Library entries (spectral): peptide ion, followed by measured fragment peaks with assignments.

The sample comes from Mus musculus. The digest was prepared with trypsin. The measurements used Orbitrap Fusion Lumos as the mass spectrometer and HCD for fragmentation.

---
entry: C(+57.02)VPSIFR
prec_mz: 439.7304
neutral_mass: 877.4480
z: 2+
peak_mz: [120.081,129.102,131.118,133.043,136.075,141.102,147.113,154.061,155.118,157.097,158.091,159.113,161.038,169.097,171.088,173.128,175.119,178.263,185.092,187.090,201.123,203.121,210.025,211.009,212.021,214.101,215.084,231.116,232.111,247.107,260.106,262.918,263.926,264.963,266.161,269.186,280.165,281.938,298.175,300.121,305.161,305.937,310.181,322.187,366.683,396.946,409.292,416.260,417.258,430.216,435.273,469.323,515.321,516.331,522.304,524.231,530.326,601.345,602.331,619.355,635.264,646.367,647.373,732.343]
I: [38,46,27,62,14,65,12,68,23,19,12,17,32,45,62,12,89,30,27,47,17,35,34,17,17,22,86,20,875,19,92,19,12,13,44,31,23,20,19,11,26,118,144,15,15,31,31,14,18,16,33,12,13,17,103,22,13,32,56,999,19,26,42,12]
ion: ["imm(F)",null,null,"a1",null,null,null,null,null,"int. PS-CO","y1-NH3",null,null,null,null,"int. SI-CO","y1",null,"int. PS",null,"int. SI",null,null,null,null,null,null,null,"a2",null,"b2",null,null,null,null,null,"int. PSI-H2O",null,"int. PSI",null,"y2-NH3",null,"y5++","y2",null,null,null,null,"y3-H2O",null,"y3",null,null,null,"y4",null,null,"y5-H2O","y5-NH3","y5",null,null,null,null]
Confidence: 99%

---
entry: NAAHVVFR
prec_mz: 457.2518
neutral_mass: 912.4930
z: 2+
peak_mz: [120.081,129.102,130.086,136.076,142.086,147.113,150.054,158.092,159.112,175.072,175.119,178.049,178.269,186.086,186.123,226.155,237.134,244.165,247.071,249.124,258.145,271.128,278.153,301.187,329.195,362.098,364.711,377.695,386.701,390.247,400.229,421.255,435.218,436.244,445.723,448.736,454.207,460.723,469.312,487.235,495.252,515.255,518.307,520.325,566.309,572.323,580.343,589.340,626.294,637.343,643.353,644.346,657.385,728.418,738.397,754.387,757.409,758.399,766.389,772.395,798.426,799.429,890.413,920.444]
I: [171,605,191,151,272,324,81,91,75,162,262,119,76,100,79,145,100,150,81,90,84,148,72,111,179,103,128,538,213,108,82,101,116,128,72,146,82,87,164,69,81,97,91,183,86,234,109,120,77,134,625,154,179,187,75,188,167,94,166,999,70,188,162,77]
ion: ["imm(F)",null,null,null,null,null,null,"a2",null,null,"y1",null,null,"b2",null,null,null,null,null,null,null,null,null,null,"y5++",null,"y6++",null,null,null,"y7++","y3",null,null,null,"prec-NH3++",null,null,null,null,null,null,null,"y4",null,null,null,null,null,null,null,null,"y5","y6",null,null,null,null,null,null,null,null,null,null]
Confidence: 99%

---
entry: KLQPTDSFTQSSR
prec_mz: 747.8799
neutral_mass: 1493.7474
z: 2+
peak_mz: [125.054,125.063,129.102,147.112,149.210,156.834,167.118,175.119,178.260,195.112,205.144,210.024,212.139,224.176,242.149,242.186,288.119,325.224,326.752,349.182,352.233,353.222,360.123,370.245,374.719,375.221,383.014,401.207,402.954,488.252,512.201,537.326,563.263,578.288,618.286,683.363,704.443,725.366,738.880,739.371,812.388,927.410,1028.467,1098.654,1107.507,1108.505,1125.516,1175.470,1236.563,1253.583,1366.656]
I: [31,14,143,22,13,15,32,31,106,124,15,92,138,16,48,44,32,47,23,38,124,48,36,235,37,41,18,26,18,20,21,52,53,36,201,33,35,30,37,92,164,43,48,23,26,34,999,22,77,115,96]
ion: [null,null,null,null,null,null,null,"y1",null,null,null,null,null,"b2-H2O","int. LQ","b2",null,null,null,"y3","b3-H2O","b3-NH3",null,"b3",null,null,null,null,null,null,null,null,"y10++","y5","y11-H2O++",null,null,"y6","prec-H2O++","prec-NH3++","y7","y8","y9",null,"y10-H2O","y10-H2O 13C","y10",null,null,"y11","y12"]
Confidence: 99%

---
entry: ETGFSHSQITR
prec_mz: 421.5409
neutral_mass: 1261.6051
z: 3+
peak_mz: [120.081,129.066,129.102,136.076,140.070,147.077,147.112,155.082,157.133,171.113,175.071,175.119,177.102,178.255,178.273,181.097,185.092,185.128,195.076,199.107,200.139,213.086,225.099,232.141,272.172,274.154,276.165,294.178,320.677,335.698,346.183,359.203,362.198,371.203,389.251,390.211,405.713,406.209,413.237,414.719,448.218,451.268,459.266,472.287,488.255,507.756,508.257,516.765,522.252,523.251,530.305,573.334,583.321,604.341,615.345,640.350,641.338,652.371,658.364,666.334,670.393,741.402,744.288,828.436]
I: [329,64,243,225,265,175,116,74,413,137,76,265,204,71,66,132,181,103,114,212,174,93,202,72,122,130,106,115,170,999,96,573,62,221,99,93,132,91,65,280,79,68,163,309,103,62,77,273,88,204,338,553,152,387,144,62,125,82,476,89,526,101,68,102]
ion: ["imm(F)",null,null,null,null,null,null,null,null,null,null,"y1",null,null,null,null,null,null,null,null,null,"b2-H2O",null,null,null,null,"y2",null,null,null,null,null,"y6-H2O++","y6++","y3",null,"y7-H2O++","y7-NH3++",null,"y7++",null,null,null,null,"y8++","y9-H2O++","y9-NH3++","y9++",null,null,null,null,null,"y5",null,null,null,null,null,null,null,"y6",null,"y7"]
Confidence: 99%